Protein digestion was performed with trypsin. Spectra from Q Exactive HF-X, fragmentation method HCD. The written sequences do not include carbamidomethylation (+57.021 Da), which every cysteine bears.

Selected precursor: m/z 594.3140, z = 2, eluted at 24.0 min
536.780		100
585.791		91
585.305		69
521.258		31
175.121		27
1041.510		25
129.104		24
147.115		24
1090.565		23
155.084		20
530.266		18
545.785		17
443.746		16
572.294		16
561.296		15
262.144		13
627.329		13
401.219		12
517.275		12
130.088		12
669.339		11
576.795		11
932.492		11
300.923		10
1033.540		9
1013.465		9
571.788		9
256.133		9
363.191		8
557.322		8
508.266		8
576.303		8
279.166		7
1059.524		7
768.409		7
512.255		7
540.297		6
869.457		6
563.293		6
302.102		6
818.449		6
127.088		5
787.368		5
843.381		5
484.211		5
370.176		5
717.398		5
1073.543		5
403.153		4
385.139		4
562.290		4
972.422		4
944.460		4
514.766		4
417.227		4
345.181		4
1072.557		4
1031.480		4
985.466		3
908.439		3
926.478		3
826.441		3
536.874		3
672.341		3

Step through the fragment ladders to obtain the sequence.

Charge 2+ and m/z 594.3140 put the neutral mass of the precursor at 1186.613 Da.

Reading from the C-terminal end, the y series starts at water plus a proton (19.018):
y1 147.115: +128.097 = K
y2 262.144: +115.029 = D
y3 363.191: +101.047 = T
y5 561.296: +198.105 = maybe P + T; order not shown
y6 717.398: +156.102 = R
y7 818.449: +101.051 = T
y8 932.492: +114.043 = N
y9 1033.540: +101.048 = T
y10 1090.565: +57.025 = G
Between the last y ion and the whole peptide (MH+): 97.06 = P

The b series goes from the N-terminus, and its starting value is a proton (1.007):
b2 155.084: +154.077 = maybe G + P; order not shown
b3 256.133: +101.049 = T
b4 370.176: +114.043 = N
b6 627.329: +257.153 = maybe E + K, or R + T; order not shown
b? 926.478: +299.149 = maybe L/I + W; order not shown
b? 1041.510: +115.032 = D
Final b -> MH+ less water: 128.10 = K

These singly charged ions give only part of the sequence: PGTNTR<198.105>TDK.

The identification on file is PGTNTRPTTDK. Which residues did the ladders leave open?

PT accounts for the 198.105 gap (calc. 198.100).
Calculated mass 1186.594 Da; observed 1186.613 Da.

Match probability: 99%
Fragment matches: a2 at 127.088, y1-H2O at 129.104, y1-NH3 at 130.088, y1 at 147.115, b2 at 155.084, b3 at 256.133, y2 at 262.144, y3-H2O at 345.181, y3 at 363.191, b4 at 370.176, y9-H2O 2+ at 508.266, b10-H2O 2+ at 512.255, y9 2+ at 517.275, b10 2+ at 521.258, y10-H2O 2+ at 536.780, y10 2+ at 545.785, y5 at 561.296, precursor-H2O 2+ at 585.305, b6 at 627.329, y6 at 717.398, y7 at 818.449, b9 at 926.478, y8 at 932.492, y9 at 1033.540, b10 at 1041.510, y10-H2O at 1072.557, y10-NH3 at 1073.543, y10 at 1090.565